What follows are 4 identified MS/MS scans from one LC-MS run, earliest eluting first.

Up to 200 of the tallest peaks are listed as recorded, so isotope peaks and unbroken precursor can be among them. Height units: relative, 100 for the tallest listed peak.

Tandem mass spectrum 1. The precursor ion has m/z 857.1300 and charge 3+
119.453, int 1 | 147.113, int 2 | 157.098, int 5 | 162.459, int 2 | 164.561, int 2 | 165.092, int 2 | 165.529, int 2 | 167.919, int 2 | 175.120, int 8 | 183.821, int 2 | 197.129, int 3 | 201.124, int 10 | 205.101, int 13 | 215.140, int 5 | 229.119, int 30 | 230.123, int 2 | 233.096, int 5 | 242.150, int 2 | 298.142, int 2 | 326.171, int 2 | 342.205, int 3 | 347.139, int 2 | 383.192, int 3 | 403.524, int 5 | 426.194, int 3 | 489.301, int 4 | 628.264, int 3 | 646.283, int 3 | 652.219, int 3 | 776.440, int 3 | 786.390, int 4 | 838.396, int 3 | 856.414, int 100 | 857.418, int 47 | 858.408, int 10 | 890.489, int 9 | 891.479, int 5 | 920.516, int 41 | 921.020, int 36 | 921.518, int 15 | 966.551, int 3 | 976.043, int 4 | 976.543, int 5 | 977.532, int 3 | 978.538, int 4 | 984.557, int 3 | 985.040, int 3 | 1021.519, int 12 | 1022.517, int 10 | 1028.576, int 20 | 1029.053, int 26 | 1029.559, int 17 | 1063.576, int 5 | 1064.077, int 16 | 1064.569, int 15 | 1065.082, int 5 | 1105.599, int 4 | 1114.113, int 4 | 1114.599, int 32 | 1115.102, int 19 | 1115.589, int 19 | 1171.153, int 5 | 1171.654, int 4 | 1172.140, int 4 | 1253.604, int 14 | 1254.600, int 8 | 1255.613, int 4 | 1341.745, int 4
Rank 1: VEITASQ[+0.9840]PTSTIILHSHHLQISR (85%)
Mods: deamidation on Q7
Theoretical neutral mass: 2568.3660 Da
Precursor error: +0.8 ppm
Backbone bonds with an ion: 9 of 22
Residues the ladder does not order: V1-E2, A5-S6, P8-L14, H17-S22
Identified fragments: y1 = 175.12, y7 = 890.49, y8 = 977.53, y9 = 1114.60, y16²⁺ = 920.52, y17²⁺ = 985.04, y19²⁺ = 1064.08, y21²⁺ = 1171.15, b2 = 229.12, b3 = 342.21, y17-H2O²⁺ = 976.04, y20-H2O²⁺ = 1105.60, a2 = 201.12, internal IT-H2O = 197.13, internal IT = 215.14, internal LQ = 242.15, b2 isotope = 230.12, y16²⁺ isotope = 921.02, y16²⁺ 2nd isotope = 921.52, y17-H2O²⁺ isotope = 976.54, y8 isotope = 978.54, y21²⁺ isotope = 1171.65

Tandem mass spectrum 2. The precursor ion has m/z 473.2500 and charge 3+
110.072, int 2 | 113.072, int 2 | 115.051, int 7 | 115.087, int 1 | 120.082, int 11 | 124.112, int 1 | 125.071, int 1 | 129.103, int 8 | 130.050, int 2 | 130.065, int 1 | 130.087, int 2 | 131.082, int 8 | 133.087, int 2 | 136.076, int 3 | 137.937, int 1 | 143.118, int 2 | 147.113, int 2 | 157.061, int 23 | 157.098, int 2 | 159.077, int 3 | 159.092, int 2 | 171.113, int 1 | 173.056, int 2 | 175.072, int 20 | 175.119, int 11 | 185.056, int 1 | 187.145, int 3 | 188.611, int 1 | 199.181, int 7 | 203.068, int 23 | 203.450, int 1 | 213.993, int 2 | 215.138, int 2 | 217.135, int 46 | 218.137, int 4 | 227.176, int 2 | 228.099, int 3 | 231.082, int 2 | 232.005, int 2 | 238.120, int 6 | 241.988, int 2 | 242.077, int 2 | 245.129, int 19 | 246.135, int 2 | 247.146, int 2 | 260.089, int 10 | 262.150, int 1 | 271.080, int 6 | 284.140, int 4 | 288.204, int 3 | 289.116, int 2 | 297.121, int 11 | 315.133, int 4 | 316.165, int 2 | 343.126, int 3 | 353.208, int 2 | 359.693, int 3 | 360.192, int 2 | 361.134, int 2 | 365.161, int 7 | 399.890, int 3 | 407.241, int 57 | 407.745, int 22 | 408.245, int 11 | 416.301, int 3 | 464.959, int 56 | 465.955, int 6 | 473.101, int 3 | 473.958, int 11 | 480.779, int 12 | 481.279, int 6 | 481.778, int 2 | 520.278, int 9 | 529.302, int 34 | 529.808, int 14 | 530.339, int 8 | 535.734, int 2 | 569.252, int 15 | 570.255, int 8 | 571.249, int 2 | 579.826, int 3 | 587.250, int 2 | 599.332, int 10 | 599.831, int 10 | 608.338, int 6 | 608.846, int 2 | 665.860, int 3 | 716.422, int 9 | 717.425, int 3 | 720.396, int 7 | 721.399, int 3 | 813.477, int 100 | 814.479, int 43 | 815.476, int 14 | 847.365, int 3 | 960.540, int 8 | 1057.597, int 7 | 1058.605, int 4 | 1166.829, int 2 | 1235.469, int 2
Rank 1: SDGTPFPWNKIR (90%)
Mods: none
Theoretical neutral mass: 1416.7150 Da
Precursor error: +9.3 ppm
Backbone bonds with an ion: 10 of 11
Residues the ladder does not order: S1-D2
Identified fragments: y1 = 175.12, y2 = 288.20, y3 = 416.30, y4 = 530.34, y5 = 716.42, y6 = 813.48, y6²⁺ = 407.24, y7 = 960.54, y7²⁺ = 480.78, y8 = 1057.60, y8²⁺ = 529.30, y9²⁺ = 579.83, y10²⁺ = 608.34, b2 = 203.07, b3 = 260.09, b4 = 361.13, y10-H2O²⁺ = 599.33, b2-H2O = 185.06, b3-H2O = 242.08, b4-H2O = 343.13, b6-H2O = 587.25, a2 = 175.07, internal GT-CO = 131.08, internal GT = 159.08, internal DG = 173.06, internal PF-CO = 217.14, internal PF = 245.13, internal PW = 284.14, immonium F = 120.08, immonium W = 159.09, internal PF-CO isotope = 218.14, y6²⁺ isotope = 407.75, y6²⁺ 2nd isotope = 408.25, y7²⁺ isotope = 481.28, y7²⁺ 2nd isotope = 481.78, y8²⁺ isotope = 529.81, y10-H2O²⁺ isotope = 599.83, y5 isotope = 717.43, y6 isotope = 814.48, y6 2nd isotope = 815.48, y8 isotope = 1058.61

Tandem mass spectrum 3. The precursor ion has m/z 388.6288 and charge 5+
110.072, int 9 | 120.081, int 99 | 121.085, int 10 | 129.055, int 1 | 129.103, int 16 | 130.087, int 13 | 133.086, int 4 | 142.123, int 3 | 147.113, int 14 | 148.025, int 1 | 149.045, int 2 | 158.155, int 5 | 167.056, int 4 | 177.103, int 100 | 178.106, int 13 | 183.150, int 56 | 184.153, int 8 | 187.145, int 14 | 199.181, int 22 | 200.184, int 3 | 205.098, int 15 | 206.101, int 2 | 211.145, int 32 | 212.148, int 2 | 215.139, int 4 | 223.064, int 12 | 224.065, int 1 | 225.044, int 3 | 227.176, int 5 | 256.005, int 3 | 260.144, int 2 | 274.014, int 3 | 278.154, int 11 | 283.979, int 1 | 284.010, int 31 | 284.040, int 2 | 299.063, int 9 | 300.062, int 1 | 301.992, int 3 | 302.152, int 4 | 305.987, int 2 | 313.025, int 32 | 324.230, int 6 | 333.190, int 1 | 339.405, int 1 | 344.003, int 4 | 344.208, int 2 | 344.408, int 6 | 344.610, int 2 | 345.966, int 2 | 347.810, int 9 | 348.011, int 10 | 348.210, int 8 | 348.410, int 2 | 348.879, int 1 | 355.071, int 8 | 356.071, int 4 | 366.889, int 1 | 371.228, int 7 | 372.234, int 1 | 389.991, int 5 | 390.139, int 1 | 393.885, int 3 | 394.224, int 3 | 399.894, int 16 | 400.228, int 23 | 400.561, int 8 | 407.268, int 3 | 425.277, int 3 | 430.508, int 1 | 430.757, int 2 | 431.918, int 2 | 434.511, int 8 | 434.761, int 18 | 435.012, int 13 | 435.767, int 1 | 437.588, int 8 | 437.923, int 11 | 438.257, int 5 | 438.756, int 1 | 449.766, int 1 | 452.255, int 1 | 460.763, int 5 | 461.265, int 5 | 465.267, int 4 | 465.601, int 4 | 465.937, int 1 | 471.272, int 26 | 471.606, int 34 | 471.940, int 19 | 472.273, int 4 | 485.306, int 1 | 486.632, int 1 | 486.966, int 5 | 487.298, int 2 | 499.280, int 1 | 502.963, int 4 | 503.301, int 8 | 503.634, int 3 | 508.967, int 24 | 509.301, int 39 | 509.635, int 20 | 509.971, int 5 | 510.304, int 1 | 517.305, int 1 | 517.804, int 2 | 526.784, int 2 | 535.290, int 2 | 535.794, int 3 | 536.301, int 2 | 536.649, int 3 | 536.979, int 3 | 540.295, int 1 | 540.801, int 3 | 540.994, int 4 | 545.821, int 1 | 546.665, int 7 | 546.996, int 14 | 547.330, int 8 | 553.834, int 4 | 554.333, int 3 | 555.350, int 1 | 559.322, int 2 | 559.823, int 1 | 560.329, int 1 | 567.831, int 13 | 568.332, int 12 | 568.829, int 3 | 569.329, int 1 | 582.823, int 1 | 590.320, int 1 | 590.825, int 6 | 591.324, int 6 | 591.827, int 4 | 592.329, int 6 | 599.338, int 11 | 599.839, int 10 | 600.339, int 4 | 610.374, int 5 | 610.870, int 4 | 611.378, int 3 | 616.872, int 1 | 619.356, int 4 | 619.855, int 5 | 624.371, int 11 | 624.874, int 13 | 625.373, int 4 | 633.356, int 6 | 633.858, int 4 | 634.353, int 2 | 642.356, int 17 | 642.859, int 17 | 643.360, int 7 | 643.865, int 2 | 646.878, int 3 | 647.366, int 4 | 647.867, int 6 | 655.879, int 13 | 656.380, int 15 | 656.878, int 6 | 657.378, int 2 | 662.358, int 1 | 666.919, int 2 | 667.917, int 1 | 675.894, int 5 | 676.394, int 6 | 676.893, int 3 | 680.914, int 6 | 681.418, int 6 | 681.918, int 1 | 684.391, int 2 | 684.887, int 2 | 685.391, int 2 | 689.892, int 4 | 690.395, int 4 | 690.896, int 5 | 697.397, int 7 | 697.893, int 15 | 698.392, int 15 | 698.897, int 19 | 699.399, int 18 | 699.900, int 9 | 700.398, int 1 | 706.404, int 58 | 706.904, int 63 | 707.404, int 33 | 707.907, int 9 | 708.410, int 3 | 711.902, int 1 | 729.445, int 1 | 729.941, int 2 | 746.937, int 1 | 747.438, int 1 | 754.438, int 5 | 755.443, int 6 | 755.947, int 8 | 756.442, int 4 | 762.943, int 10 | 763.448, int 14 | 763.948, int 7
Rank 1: GFPLITITVRGRNVHMK (99%)
Mods: none
Theoretical neutral mass: 1938.0986 Da
Precursor error: +4.7 ppm
Backbone bonds with an ion: 8 of 16
Residues the ladder does not order: G1-F2, T8-V9, R10-H15
Identified fragments: y1 = 147.11, y2 = 278.15, y8²⁺ = 499.28, y8³⁺ = 333.19, y10²⁺ = 599.34, y10³⁺ = 399.89, y11²⁺ = 655.88, y11³⁺ = 437.59, y12²⁺ = 706.40, y12³⁺ = 471.27, y14³⁺ = 546.67, y15⁵⁺ = 347.81, b2 = 205.10, b3 = 302.15, y1-H2O = 129.10, y1-NH3 = 130.09, y2-H2O = 260.14, y9-NH3²⁺ = 540.30, y10-NH3²⁺ = 590.83, y11-H2O²⁺ = 646.88, y11-NH3²⁺ = 647.37, y12-H2O²⁺ = 697.40, y12-NH3²⁺ = 697.89, b14-NH3²⁺ = 754.44, a2 = 177.10, internal PLI = 324.23, internal PLIT = 425.28, immonium H = 110.07, immonium F = 120.08, immonium F isotope = 121.09, a2 isotope = 178.11, b2 isotope = 206.10, y15⁵⁺ isotope = 348.01, y15⁵⁺ 2nd isotope = 348.21, y15⁵⁺ 3rd isotope = 348.41, y10³⁺ isotope = 400.23, y10³⁺ 2nd isotope = 400.56, y11³⁺ isotope = 437.92, y11³⁺ 2nd isotope = 438.26, y12³⁺ isotope = 471.61, y12³⁺ 2nd isotope = 471.94, y12³⁺ 3rd isotope = 472.27, y10-NH3²⁺ isotope = 591.32, y10-NH3²⁺ 2nd isotope = 591.83, y10-NH3²⁺ 3rd isotope = 592.33, y10²⁺ isotope = 599.84, y10²⁺ 2nd isotope = 600.34, y11²⁺ isotope = 656.38, y11²⁺ 2nd isotope = 656.88, y11²⁺ 3rd isotope = 657.38, y12-NH3²⁺ isotope = 698.39, y12-NH3²⁺ 2nd isotope = 698.90, y12-NH3²⁺ 3rd isotope = 699.40, y12²⁺ isotope = 706.90, y12²⁺ 2nd isotope = 707.40, y12²⁺ 3rd isotope = 707.91

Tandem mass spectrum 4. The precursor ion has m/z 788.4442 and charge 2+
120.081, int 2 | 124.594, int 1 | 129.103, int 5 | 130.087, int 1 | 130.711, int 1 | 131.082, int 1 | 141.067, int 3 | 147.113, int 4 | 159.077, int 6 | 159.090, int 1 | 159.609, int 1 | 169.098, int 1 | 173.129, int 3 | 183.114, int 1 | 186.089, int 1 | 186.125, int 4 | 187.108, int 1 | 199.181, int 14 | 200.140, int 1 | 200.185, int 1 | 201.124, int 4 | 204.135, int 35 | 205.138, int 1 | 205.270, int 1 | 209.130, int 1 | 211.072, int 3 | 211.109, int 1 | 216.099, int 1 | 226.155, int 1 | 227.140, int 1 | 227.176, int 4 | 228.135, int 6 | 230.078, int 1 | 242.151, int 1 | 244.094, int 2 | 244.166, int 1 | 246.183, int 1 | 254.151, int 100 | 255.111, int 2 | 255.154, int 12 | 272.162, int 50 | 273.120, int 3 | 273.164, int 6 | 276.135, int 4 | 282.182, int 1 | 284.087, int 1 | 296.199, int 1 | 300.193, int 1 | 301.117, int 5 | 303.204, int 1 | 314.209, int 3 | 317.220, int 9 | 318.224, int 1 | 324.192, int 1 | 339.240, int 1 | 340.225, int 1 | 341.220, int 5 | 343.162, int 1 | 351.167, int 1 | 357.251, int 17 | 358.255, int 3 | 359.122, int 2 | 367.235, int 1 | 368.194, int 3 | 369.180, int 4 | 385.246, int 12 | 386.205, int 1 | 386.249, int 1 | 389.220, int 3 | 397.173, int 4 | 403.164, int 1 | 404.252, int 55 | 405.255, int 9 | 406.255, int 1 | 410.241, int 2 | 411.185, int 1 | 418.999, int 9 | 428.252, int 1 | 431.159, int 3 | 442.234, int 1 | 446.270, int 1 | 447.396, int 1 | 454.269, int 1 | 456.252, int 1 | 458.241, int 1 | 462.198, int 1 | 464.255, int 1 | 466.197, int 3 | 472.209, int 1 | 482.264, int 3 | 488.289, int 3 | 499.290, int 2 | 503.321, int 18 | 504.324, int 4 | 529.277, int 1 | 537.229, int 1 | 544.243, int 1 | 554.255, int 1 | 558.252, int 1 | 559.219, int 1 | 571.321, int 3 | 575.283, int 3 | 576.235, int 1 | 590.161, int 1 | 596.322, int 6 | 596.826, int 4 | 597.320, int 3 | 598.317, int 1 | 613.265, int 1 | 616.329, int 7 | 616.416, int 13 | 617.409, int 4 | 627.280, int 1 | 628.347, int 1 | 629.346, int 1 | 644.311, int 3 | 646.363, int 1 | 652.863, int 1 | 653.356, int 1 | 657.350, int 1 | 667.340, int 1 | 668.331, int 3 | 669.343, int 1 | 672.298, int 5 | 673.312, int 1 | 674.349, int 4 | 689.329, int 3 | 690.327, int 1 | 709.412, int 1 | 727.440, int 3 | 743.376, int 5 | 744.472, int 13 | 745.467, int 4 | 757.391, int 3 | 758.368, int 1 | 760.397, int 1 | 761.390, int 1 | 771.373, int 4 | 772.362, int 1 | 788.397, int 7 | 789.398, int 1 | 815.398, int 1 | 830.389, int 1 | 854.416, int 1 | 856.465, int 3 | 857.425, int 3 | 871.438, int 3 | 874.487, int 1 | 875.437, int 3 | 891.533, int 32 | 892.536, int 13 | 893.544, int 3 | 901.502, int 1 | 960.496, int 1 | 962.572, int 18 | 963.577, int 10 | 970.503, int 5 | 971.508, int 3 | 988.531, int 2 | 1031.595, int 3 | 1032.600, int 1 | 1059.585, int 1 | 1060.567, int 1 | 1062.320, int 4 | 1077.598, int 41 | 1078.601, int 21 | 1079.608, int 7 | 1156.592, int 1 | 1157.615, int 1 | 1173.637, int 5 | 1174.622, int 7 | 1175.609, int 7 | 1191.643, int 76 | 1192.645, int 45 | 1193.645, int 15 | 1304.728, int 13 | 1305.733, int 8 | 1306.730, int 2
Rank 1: ASLINN[+0.9840]AFQLVSIGK (99%)
Mods: deamidation on N6
Theoretical neutral mass: 1574.8668 Da
Precursor error: +4.5 ppm
Backbone bonds with an ion: 12 of 14
Residues the ladder does not order: A1-S2, Q9-L10
Identified fragments: y1 = 147.11, y2 = 204.14, y3 = 317.22, y4 = 404.25, y5 = 503.32, y7 = 744.47, y8 = 891.53, y8²⁺ = 446.27, y9 = 962.57, y10 = 1077.60, y11 = 1191.64, y11²⁺ = 596.32, y12 = 1304.73, y12²⁺ = 652.86, y13²⁺ = 709.41, b2 = 159.08, b3 = 272.16, b4 = 385.25, b5 = 499.29, y1-H2O = 129.10, y1-NH3 = 130.09, y2-H2O = 186.13, y2-NH3 = 187.11, y3-NH3 = 300.19, y7-NH3 = 727.44, y10-H2O = 1059.59, y10-NH3 = 1060.57, y11-H2O = 1173.64, y11-NH3 = 1174.62, b2-H2O = 141.07, b3-H2O = 254.15, b4-H2O = 367.24, b5-NH3 = 482.26, b7-H2O = 667.34, b7-NH3 = 668.33, b8-NH3 = 815.40, a2 = 131.08, a3 = 244.17, a4 = 357.25, internal SL-CO = 173.13, internal SL-H2O = 183.11, internal LI-CO = 199.18, internal IN-CO = 200.14, internal SL = 201.12, internal LI = 227.18, internal IN = 228.14, internal NN[+0.9840] = 230.08, internal QL = 242.15, internal FQ = 276.14, internal SLI-H2O = 296.20, internal NN[+0.9840]A = 301.12, internal SLI = 314.21, internal LIN = 341.22, internal INN[+0.9840] = 343.16, internal FQL = 389.22, internal SLIN = 428.25, internal N[+0.9840]AFQ = 462.20, internal FQLV = 488.29, immonium F = 120.08, internal LI-CO isotope = 200.19, y2 isotope = 205.14, b3-H2O isotope = 255.15, b3 isotope = 273.16, y3 isotope = 318.22, a4 isotope = 358.26, b4 isotope = 386.25, y4 isotope = 405.26, y4 2nd isotope = 406.26, y5 isotope = 504.32, y11²⁺ isotope = 596.83, y8 isotope = 892.54, y8 2nd isotope = 893.54, y9 isotope = 963.58, y10 isotope = 1078.60, y10 2nd isotope = 1079.61, y11 isotope = 1192.65, y11 2nd isotope = 1193.65, y12 isotope = 1305.73, y12 2nd isotope = 1306.73

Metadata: Sample species: Homo sapiens. Digestion of the proteins employed trypsin. MS/MS fragmentation: HCD.